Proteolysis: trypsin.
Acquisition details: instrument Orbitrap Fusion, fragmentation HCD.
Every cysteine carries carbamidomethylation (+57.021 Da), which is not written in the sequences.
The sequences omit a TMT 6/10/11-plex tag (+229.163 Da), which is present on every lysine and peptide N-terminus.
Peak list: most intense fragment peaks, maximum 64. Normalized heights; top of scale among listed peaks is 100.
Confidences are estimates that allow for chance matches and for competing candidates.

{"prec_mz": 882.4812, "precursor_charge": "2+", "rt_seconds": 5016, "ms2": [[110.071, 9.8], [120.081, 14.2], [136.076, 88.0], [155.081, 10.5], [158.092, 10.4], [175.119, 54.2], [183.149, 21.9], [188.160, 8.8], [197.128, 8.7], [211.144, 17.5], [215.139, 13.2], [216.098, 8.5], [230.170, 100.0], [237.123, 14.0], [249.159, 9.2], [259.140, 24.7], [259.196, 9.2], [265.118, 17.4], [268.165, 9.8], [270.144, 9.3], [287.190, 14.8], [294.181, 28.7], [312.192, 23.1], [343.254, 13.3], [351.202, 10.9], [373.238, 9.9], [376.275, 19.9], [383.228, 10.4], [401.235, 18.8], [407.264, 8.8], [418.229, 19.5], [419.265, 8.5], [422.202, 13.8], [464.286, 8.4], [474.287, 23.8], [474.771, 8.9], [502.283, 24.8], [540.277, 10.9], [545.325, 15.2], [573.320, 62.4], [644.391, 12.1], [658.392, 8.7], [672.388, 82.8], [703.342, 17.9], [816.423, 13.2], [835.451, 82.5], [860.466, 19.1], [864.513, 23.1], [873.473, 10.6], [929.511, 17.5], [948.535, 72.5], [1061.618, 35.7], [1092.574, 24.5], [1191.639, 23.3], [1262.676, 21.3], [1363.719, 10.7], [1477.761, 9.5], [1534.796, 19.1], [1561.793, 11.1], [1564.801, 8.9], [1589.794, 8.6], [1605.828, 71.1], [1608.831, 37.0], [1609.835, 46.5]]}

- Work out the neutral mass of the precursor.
  1762.948 Da, the result of (m/z minus 1.00728) times 2.

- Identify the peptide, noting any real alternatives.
  GNTAVYLLYTYTR, almost certain, 99%

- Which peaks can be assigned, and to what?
  m/z 230.170: tag ion
m/z 136.076: imm Y
m/z 672.388: b5
m/z 835.451: b6
m/z 948.535: b7
m/z 573.320: b4
m/z 175.119: y1
m/z 1061.618: b8
m/z 502.283: b3
m/z 259.140: y2-NH3
m/z 1092.574: y8
m/z 474.287: a3
m/z 1191.639: y9
m/z 1262.676: y10
m/z 401.235: b2
m/z 703.342: y5
m/z 929.511: y7
m/z 265.118: int YT
m/z 545.325: a4
m/z 287.190: b1
m/z 237.123: int YT-CO
m/z 422.202: y3-NH3
m/z 816.423: y6
m/z 644.391: a5
m/z 540.277: y4
m/z 1363.719: y11
m/z 873.473: prec-H2O^2
m/z 158.092: y1-NH3
m/z 383.228: b2-H2O
m/z 373.238: a2
m/z 1477.761: y12
m/z 259.196: a1
m/z 216.098: int NT